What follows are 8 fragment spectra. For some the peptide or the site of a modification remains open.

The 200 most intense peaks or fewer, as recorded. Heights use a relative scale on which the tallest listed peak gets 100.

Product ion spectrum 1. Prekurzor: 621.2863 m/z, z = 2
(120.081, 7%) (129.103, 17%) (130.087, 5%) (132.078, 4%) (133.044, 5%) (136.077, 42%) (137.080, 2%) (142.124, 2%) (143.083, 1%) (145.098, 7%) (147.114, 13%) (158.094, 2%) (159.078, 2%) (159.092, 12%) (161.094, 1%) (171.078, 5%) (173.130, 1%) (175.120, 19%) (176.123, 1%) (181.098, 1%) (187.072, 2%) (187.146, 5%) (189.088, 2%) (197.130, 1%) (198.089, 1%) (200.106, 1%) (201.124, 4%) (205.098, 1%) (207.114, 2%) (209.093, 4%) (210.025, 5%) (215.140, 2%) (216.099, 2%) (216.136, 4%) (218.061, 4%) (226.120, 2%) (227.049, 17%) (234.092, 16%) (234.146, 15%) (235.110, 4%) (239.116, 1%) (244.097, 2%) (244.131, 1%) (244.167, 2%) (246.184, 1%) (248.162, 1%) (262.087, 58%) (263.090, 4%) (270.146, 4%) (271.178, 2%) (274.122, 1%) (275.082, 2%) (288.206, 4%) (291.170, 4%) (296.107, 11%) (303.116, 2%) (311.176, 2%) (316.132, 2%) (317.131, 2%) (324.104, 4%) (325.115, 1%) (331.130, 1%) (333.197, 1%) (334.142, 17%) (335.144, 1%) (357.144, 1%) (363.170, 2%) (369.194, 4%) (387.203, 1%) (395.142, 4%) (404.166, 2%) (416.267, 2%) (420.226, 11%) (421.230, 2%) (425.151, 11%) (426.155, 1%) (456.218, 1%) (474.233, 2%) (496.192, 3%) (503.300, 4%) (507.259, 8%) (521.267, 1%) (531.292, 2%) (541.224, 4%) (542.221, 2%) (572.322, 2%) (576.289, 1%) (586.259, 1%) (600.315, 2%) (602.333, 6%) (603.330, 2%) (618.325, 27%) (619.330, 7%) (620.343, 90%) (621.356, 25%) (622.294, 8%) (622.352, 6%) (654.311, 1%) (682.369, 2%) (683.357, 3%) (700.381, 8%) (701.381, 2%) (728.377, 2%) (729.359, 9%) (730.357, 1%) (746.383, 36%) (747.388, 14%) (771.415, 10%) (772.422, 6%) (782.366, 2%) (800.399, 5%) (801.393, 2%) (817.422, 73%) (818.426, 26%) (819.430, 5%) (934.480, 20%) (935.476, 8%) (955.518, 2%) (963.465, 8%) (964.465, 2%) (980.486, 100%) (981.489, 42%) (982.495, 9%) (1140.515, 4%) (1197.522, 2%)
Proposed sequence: TC[Carbamidomethyl]YAQSS[Formyl]QIR, uncertain; TC[Carbamidomethyl]YAQS[Formyl]SQIR, outside chance
These differ only in where the modification sits.
Interpreted peaks under the best match:
imm. C(cam) 133.044
imm. Y 136.077
imm. Y isotope 137.080
y1-NH3 158.094
y1 175.120
y1 isotope 176.123
int QS-H2O 198.089
int AQ 200.106
int YA-CO 207.114
int QS 216.099
a2 234.092
int YA 235.110
b2 262.087
b2 isotope 263.090
y2-NH3 271.178
y2 288.206
int C[Carbamidomethyl]Y-CO 296.107
int C[Carbamidomethyl]Y 324.104
int YAQ 363.170
int C[Carbamidomethyl]YA 395.142
y3 416.267
b3 425.151
b3 isotope 426.155
b4 496.192
y4 531.292
y5-H2O 600.315
y5 618.325
y5 isotope 619.330
y6-H2O 728.377
y6-NH3 729.359
y6-NH3 isotope 730.357
y6 746.383
y6 isotope 747.388
y7-NH3 800.399
y7 817.422
y7 isotope 818.426
y7 2nd isotope 819.430
y8-NH3 963.465
y8-NH3 isotope 964.465
y8 980.486
y8 isotope 981.489
y8 2nd isotope 982.495
y9 1140.515

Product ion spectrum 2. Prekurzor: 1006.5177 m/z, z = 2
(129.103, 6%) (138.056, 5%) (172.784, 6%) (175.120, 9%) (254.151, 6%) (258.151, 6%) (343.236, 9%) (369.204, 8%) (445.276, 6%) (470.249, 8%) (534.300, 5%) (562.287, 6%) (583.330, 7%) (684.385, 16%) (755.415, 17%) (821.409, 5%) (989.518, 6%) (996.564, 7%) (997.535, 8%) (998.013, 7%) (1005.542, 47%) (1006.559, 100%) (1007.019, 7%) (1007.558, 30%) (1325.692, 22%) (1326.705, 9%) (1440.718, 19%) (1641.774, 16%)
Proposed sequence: ITGVSNN[Deamidated]GGSQQLATLTGHR, probable
Precursor error: +6.2 ppm
Matched intensity: 39%
Interpreted peaks:
y1 175.120
b3-H2O 254.151
y3 369.204
y4 470.249
y5 583.330
y6 684.385
y7 755.415
y16 2+ 821.409
y9 996.564
precursor-NH3 2+ 998.013
y13 1325.692
y13 isotope 1326.705
y14 1440.718
y16 1641.774

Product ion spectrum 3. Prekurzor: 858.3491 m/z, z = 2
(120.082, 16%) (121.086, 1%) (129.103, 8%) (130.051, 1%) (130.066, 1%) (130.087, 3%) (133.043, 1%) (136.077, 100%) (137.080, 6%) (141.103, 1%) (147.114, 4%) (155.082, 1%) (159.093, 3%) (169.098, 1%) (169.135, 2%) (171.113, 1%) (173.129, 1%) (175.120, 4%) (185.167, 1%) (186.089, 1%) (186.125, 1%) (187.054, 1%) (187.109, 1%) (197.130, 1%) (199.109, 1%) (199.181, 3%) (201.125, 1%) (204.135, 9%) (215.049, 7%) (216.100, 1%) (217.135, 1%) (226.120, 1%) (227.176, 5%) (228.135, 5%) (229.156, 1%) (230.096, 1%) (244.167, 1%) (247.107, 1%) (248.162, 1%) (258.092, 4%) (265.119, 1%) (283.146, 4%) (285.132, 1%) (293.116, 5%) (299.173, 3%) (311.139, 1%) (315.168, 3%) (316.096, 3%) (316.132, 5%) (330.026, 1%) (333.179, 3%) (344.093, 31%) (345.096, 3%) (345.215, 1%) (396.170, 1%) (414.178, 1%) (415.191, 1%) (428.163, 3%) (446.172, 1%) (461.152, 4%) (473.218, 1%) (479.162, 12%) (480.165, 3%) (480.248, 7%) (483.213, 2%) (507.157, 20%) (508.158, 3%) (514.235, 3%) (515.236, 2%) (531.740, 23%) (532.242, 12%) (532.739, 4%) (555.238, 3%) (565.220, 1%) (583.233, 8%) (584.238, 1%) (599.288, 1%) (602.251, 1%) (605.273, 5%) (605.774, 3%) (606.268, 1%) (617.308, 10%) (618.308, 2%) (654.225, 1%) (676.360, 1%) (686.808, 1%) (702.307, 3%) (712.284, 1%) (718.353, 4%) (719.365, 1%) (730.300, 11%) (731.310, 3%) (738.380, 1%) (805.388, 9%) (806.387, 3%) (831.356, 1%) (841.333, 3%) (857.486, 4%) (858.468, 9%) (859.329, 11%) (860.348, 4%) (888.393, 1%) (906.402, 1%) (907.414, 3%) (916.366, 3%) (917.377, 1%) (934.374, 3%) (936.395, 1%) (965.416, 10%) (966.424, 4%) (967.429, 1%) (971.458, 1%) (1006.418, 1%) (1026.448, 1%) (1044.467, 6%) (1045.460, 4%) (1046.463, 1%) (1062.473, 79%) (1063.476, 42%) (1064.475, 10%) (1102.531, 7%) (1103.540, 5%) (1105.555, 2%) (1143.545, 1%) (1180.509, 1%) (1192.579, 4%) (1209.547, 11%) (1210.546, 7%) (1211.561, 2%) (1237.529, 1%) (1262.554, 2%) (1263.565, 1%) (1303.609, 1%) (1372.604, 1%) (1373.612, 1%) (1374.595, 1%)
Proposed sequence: C[Pyro-carbamidomethyl]AEYFPC[Carbamidomethyl]STHFEGK, favoured
Interpreted peaks:
imm. F 120.082
imm. F isotope 121.086
y1-H2O 129.103
y1-NH3 130.087
imm. C(cam) 133.043
imm. Y 136.077
imm. Y isotope 137.080
y1 147.114
y2-H2O 186.125
a2 187.054
y2-NH3 187.109
y2 204.135
b2 215.049
int PC[Carbamidomethyl]-CO 230.096
int PC[Carbamidomethyl] 258.092
int EY-CO 265.119
int YF-CO 283.146
int EY 293.116
int YF 311.139
y3-H2O 315.168
a3 316.096
y3 333.179
b3 344.093
b3 isotope 345.096
int HFE-H2O 396.170
int HFE 414.178
int PC[Carbamidomethyl]ST 446.172
int STHF 473.218
a4 479.162
a4 isotope 480.165
y4 480.248
y8 2+ 483.213
b4 507.157
b4 isotope 508.158
y9 2+ 531.740
y9 2+ isotope 532.242
y9 2+ 2nd isotope 532.739
int PC[Carbamidomethyl]STH 583.233
int PC[Carbamidomethyl]STH isotope 584.238
y10 2+ 605.273
y10 2+ isotope 605.774
y5 617.308
y5 isotope 618.308
b5 654.225
y11 2+ 686.808
y6 718.353
int PC[Carbamidomethyl]STHF 730.300
int PC[Carbamidomethyl]STHF isotope 731.310
y7 805.388
y7 isotope 806.387
y8 965.416
y8 isotope 966.424
y8 2nd isotope 967.429
y9-H2O 1044.467
y9 1062.473
y9 isotope 1063.476
y9 2nd isotope 1064.475
y10 1209.547
y10 isotope 1210.546
y11 1372.604
y11 isotope 1373.612

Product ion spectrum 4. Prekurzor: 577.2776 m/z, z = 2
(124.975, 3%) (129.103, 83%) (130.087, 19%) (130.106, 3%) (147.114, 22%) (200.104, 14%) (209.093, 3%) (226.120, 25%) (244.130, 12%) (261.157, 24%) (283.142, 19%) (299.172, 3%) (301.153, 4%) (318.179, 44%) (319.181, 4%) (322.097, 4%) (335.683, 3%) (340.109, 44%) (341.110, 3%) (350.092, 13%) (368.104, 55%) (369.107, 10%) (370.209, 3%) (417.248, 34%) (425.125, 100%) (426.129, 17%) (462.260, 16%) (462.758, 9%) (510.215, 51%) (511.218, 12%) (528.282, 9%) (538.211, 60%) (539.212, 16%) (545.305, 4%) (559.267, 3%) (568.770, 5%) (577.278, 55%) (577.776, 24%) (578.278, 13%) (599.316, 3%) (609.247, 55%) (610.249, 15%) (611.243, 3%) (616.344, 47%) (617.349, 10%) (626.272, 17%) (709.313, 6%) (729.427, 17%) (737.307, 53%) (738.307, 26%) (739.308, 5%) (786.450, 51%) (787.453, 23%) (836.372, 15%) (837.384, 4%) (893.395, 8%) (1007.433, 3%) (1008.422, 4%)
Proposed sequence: C[Pyro-carbamidomethyl]SHGIAQVGNK, favoured
Interpreted peaks:
y1-H2O 129.103
y1-NH3 130.087
y1-H2O isotope 130.106
y1 147.114
int AQ 200.104
y2-NH3 244.130
y2 261.157
int AQV 299.172
y3-NH3 301.153
y3 318.179
y3 isotope 319.181
a3 340.109
a3 isotope 341.110
b3-H2O 350.092
b3 368.104
b3 isotope 369.107
int GIAQ 370.209
y4 417.248
b4 425.125
b4 isotope 426.129
y9 2+ 462.260
y9 2+ isotope 462.758
a5 510.215
a5 isotope 511.218
y5-NH3 528.282
b5 538.211
b5 isotope 539.212
y5 545.305
precursor-NH3 2+ 568.770
precursor 2+ 577.278
precursor 2+ isotope 577.776
precursor 2+ 2nd isotope 578.278
y6-NH3 599.316
b6 609.247
b6 isotope 610.249
y6 616.344
y6 isotope 617.349
a7 709.313
y7 729.427
b7 737.307
b7 isotope 738.307
b7 2nd isotope 739.308
y8 786.450
y8 isotope 787.453
b8 836.372
b9 893.395
b10 1007.433

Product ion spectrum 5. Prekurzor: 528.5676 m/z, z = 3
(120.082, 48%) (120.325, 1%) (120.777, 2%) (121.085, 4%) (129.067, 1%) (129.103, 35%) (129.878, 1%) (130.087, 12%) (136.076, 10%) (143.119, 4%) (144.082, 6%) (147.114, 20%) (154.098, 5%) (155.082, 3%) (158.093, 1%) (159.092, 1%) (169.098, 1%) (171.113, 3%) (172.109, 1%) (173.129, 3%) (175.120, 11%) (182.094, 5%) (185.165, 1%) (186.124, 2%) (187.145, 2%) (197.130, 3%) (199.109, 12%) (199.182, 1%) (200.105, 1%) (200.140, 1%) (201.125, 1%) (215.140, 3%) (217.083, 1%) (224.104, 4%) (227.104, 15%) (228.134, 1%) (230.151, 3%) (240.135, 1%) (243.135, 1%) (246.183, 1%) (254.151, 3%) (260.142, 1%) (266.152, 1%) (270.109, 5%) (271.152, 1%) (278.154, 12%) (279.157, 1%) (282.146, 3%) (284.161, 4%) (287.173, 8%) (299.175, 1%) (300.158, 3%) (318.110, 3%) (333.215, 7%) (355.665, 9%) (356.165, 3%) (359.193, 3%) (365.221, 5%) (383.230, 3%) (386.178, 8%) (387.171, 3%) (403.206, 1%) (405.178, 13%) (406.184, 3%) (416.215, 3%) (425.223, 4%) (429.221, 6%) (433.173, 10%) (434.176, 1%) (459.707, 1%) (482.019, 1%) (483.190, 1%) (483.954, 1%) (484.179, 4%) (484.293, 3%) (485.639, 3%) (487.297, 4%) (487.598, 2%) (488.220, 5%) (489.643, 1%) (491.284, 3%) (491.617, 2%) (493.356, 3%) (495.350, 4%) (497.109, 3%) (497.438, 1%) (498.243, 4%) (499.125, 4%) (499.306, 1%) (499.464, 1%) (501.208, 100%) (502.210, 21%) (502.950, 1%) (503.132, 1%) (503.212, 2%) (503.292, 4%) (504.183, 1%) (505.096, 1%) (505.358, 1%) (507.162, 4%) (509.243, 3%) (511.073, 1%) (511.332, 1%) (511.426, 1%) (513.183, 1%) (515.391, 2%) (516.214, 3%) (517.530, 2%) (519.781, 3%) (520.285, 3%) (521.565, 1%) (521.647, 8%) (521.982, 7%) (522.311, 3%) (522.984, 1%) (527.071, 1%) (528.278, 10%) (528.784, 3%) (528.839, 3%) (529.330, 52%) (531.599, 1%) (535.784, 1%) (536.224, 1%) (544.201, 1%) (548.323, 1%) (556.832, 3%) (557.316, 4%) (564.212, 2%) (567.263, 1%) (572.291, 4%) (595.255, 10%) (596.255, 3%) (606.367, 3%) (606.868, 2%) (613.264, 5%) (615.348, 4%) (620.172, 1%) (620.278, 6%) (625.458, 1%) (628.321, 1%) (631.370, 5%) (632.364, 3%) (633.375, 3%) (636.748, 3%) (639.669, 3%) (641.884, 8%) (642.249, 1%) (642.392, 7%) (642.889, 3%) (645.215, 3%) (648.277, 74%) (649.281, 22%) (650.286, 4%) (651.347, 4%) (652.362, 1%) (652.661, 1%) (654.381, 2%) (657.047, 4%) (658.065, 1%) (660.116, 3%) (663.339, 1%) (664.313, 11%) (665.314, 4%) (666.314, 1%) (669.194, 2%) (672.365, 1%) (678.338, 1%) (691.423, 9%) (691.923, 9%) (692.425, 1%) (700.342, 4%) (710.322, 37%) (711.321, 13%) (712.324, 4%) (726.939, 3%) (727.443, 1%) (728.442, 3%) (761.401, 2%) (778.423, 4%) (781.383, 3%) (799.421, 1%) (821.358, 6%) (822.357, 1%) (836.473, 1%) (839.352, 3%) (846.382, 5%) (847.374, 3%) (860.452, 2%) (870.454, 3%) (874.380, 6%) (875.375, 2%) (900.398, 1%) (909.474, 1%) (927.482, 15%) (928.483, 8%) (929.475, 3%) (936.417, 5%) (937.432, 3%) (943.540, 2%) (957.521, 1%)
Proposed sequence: RNDDFPEPS[Formyl]GYMK, probable
Precursor error: +5.5 ppm
Matched intensity: 51%
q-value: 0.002
Interpreted peaks:
imm. F 120.082
imm. F isotope 121.085
y1-H2O 129.103
y1-NH3 130.087
imm. Y 136.076
y1 147.114
int PE-CO 199.109
int PE 227.104
y2-H2O 260.142
int PS[Formyl]G 270.109
b2 271.152
y2 278.154
y2 isotope 279.157
y6 2+ 355.665
y6 2+ isotope 356.165
b3 386.178
int PS[Formyl]GY 433.173
int PS[Formyl]GY isotope 434.176
y8-H2O 2+ 459.707
b4-H2O 483.190
b4-NH3 484.179
y4 498.243
b4 501.208
b4 isotope 502.210
b4 2nd isotope 503.212
int PS[Formyl]GYM 564.212
y5-H2O 595.255
y5-H2O isotope 596.255
y5 613.264
a5 620.278
b5 648.277
b5 isotope 649.281
b5 2nd isotope 650.286
y6 710.322
y6 isotope 711.321
y6 2nd isotope 712.324
y7-H2O 821.358
y7-H2O isotope 822.357
y7 839.352
a7 846.382
b7 874.380
y8 936.417

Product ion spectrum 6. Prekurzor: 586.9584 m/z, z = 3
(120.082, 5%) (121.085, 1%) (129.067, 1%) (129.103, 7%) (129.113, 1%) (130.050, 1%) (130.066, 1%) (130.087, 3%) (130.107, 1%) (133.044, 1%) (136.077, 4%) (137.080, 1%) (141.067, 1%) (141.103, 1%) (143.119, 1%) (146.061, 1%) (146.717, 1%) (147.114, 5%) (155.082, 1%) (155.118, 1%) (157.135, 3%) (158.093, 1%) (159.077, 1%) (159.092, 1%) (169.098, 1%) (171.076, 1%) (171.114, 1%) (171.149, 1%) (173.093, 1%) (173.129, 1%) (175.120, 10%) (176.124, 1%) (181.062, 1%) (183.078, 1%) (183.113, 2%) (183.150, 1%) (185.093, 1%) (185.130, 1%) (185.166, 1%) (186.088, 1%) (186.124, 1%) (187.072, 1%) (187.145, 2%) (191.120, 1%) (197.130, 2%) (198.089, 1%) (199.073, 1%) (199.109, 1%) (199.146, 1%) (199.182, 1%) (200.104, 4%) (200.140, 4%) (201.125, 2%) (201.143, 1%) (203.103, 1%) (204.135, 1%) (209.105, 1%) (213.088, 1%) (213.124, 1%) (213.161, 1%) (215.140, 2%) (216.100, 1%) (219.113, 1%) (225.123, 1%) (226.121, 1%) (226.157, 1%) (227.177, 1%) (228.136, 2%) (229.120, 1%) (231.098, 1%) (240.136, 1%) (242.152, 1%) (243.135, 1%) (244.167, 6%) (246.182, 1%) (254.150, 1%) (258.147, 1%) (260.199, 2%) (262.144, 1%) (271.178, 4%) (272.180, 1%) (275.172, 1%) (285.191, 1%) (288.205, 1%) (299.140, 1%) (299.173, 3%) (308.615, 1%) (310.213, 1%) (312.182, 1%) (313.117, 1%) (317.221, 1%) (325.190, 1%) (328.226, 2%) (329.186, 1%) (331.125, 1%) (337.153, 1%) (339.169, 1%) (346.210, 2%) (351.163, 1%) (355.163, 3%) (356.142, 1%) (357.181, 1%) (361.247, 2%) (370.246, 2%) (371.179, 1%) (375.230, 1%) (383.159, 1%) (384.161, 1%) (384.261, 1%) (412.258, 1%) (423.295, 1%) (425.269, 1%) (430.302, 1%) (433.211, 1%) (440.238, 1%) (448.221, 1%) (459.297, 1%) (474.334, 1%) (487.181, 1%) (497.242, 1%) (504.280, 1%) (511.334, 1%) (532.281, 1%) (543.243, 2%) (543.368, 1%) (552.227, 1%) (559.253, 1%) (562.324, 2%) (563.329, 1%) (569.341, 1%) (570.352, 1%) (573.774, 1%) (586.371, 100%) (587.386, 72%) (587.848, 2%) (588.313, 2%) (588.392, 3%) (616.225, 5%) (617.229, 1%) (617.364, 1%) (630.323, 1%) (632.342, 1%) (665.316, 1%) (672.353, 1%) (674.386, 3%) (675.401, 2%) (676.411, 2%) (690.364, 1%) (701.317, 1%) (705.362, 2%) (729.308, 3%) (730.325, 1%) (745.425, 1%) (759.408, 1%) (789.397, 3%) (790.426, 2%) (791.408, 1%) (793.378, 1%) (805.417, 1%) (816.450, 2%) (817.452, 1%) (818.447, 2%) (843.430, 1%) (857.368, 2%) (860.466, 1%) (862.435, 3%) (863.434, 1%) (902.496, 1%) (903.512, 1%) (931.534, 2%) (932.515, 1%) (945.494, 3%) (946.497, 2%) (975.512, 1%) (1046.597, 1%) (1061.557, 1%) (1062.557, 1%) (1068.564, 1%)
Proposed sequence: AHM[Oxidation]MEIQIN[Deamidated]GGTIAQK, probable
Precursor error: +5.3 ppm
Matched intensity: 11%
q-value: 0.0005
Interpreted peaks:
y1-H2O 129.103
y1-NH3 130.087
y1 147.114
b2 209.105
y2-NH3 258.147
y2 275.172
b5 2+ 308.615
y3-NH3 329.186
y3 346.210
b3 356.142
y4 459.297
b4 487.181
b9 2+ 543.243
b5-CH4SO 552.227
b5 616.225
b5 isotope 617.229
y6 617.364
y7 674.386
a6 701.317
b6 729.308
b7 857.368
y9 902.496

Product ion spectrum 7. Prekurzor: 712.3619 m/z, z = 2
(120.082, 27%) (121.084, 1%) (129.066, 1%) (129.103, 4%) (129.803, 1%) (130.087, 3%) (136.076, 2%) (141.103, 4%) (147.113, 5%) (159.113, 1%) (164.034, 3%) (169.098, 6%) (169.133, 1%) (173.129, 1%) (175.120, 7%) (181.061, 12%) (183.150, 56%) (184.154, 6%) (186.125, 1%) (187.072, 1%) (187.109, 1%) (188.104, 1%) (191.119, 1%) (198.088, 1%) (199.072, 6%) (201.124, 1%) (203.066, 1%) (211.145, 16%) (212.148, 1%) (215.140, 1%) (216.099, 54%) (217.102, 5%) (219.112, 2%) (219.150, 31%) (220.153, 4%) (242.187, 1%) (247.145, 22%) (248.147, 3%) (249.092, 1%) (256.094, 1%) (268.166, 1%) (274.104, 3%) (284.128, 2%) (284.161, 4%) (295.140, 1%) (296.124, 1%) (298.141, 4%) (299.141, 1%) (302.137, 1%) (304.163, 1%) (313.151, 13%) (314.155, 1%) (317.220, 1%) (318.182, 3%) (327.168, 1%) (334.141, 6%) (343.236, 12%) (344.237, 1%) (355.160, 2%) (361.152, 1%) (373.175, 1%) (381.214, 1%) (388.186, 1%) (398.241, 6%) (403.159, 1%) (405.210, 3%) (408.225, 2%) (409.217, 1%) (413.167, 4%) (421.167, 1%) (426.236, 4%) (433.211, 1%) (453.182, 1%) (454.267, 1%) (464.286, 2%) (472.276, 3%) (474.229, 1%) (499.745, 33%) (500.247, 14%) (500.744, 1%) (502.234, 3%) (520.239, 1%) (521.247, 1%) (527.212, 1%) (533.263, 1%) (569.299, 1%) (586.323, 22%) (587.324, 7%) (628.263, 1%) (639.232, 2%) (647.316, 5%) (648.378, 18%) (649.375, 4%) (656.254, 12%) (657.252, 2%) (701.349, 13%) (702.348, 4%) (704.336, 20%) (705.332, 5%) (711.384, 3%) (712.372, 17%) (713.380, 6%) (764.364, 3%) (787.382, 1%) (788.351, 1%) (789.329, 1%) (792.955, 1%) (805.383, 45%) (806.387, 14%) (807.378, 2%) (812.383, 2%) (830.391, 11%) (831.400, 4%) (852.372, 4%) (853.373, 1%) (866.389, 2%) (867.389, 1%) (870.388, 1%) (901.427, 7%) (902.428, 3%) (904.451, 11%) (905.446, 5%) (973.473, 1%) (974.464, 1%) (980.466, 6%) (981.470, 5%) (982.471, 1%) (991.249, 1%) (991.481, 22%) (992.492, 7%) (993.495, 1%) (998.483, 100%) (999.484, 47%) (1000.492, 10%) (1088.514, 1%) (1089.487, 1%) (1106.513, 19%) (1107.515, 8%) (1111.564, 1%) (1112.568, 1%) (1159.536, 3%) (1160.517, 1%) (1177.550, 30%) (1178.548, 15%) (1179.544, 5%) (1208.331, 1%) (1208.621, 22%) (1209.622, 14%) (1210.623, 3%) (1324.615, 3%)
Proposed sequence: SQPIPAEN[Deamidated]NEPVK, probable
Precursor error: +7.1 ppm
Matched intensity: 55%
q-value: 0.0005
Interpreted peaks:
y1-H2O 129.103
y1-NH3 130.087
int PA-CO 141.103
y1 147.113
int PA 169.098
int PI-CO 183.150
int PI-CO isotope 184.154
a2 188.104
b2-H2O 198.088
b2-NH3 199.072
int PI 211.145
int PI isotope 212.148
b2 216.099
b2 isotope 217.102
b3-H2O 295.140
b3-NH3 296.124
int PAE 298.141
int PAE isotope 299.141
b3 313.151
b3 isotope 314.155
y3 343.236
y3 isotope 344.237
a4 398.241
b4-H2O 408.225
int PAEN[Deamidated] 413.167
b4 426.236
y4-H2O 454.267
y4 472.276
y9 2+ 499.745
y9 2+ isotope 500.247
y9 2+ 2nd isotope 500.744
int PAEN[Deamidated]N 527.212
y5-NH3 569.299
y5 586.323
y5 isotope 587.324
int PAEN[Deamidated]NE 656.254
int PAEN[Deamidated]NE isotope 657.252
y6 701.349
y6 isotope 702.348
y7-H2O 812.383
y7 830.391
y7 isotope 831.400
y8 901.427
y8 isotope 902.428
y9-H2O 980.466
y9-H2O isotope 981.470
y9-H2O 2nd isotope 982.471
y9 998.483
y9 isotope 999.484
y9 2nd isotope 1000.492
y10 1111.564
y10 isotope 1112.568
b11-H2O 1160.517
y11 1208.621
y11 isotope 1209.622
y11 2nd isotope 1210.623

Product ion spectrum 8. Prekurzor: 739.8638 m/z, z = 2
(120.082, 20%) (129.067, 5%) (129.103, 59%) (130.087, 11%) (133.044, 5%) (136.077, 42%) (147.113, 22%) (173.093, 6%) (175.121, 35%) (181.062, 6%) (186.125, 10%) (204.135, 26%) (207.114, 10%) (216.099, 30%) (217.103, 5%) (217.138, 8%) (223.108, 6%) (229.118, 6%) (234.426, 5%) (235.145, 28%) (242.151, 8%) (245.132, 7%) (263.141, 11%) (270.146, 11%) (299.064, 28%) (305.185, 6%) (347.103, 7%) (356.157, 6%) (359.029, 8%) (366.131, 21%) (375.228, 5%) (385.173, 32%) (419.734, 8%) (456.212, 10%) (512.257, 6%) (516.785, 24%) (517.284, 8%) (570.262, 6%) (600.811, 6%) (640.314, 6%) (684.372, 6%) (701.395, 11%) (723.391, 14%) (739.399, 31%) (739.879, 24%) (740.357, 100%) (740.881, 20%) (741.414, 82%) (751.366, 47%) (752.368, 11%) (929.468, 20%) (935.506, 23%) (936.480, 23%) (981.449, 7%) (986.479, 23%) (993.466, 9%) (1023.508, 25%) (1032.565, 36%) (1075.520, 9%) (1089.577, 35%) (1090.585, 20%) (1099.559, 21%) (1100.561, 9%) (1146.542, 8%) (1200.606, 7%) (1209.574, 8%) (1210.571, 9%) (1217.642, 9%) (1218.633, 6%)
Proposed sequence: [Formyl]-QLDASGKPDSFTGK, probable
Precursor error: +5.5 ppm
Matched intensity: 32%
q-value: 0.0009
Interpreted peaks:
imm. F 120.082
a1 129.067
y1-H2O 129.103
y1-NH3 130.087
y1 147.113
y2-H2O 186.125
y2 204.135
int ASG 216.099
int ASG isotope 217.103
a2 242.151
b2 270.146
y3 305.185
b3 385.173
b4 456.212
y10 2+ 512.257
y7 751.366
y7 isotope 752.368
y9 936.480
y10 1023.508
y12 1209.574
y12 isotope 1210.571

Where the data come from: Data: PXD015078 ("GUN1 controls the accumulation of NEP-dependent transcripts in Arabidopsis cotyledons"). The sample analysed here came from Arabidopsis thaliana. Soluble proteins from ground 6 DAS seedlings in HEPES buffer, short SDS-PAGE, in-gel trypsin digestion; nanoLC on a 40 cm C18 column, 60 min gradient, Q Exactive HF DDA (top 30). Protein digestion was performed with trypsin.